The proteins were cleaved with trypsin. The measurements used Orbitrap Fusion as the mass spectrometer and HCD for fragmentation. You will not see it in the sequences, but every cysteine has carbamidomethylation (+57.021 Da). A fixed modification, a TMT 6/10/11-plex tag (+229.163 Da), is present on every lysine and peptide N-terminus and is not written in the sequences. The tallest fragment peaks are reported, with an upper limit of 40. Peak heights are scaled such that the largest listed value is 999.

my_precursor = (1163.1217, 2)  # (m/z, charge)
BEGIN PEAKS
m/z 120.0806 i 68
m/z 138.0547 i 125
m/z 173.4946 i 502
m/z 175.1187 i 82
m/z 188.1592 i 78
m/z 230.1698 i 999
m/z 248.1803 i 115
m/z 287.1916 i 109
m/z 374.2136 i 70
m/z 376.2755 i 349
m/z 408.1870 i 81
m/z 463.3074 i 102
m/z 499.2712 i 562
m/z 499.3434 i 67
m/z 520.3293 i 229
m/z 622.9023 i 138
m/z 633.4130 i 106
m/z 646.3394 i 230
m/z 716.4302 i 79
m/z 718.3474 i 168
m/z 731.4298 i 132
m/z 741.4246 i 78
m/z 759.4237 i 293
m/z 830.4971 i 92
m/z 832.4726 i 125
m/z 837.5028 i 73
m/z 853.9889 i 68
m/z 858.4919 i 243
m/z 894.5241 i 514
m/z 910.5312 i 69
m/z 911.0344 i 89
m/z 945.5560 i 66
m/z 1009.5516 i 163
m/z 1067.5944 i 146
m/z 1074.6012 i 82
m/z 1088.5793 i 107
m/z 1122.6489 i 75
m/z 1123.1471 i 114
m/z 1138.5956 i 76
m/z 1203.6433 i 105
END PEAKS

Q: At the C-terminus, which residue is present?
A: K, lysine.

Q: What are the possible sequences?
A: GPDFLVTEVEN[Deamidated]GGFLGSK, very high, 99%

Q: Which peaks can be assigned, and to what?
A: 376.2755 -> y1 | 463.3074 -> y2 | 520.3293 -> y3 | 633.4130 -> y4 | 837.5028 -> y6 | 894.5241 -> y7 | 1009.5516 -> y8 | 1138.5956 -> y9 | 287.1916 -> b1 | 499.2712 -> b3 | 646.3394 -> b4 | 759.4237 -> b5 | 858.4919 -> b6 | 1088.5793 -> b8 | 731.4298 -> a5 | 830.4971 -> a6 | 120.0806 -> F immonium | 230.1698 -> cleaved tag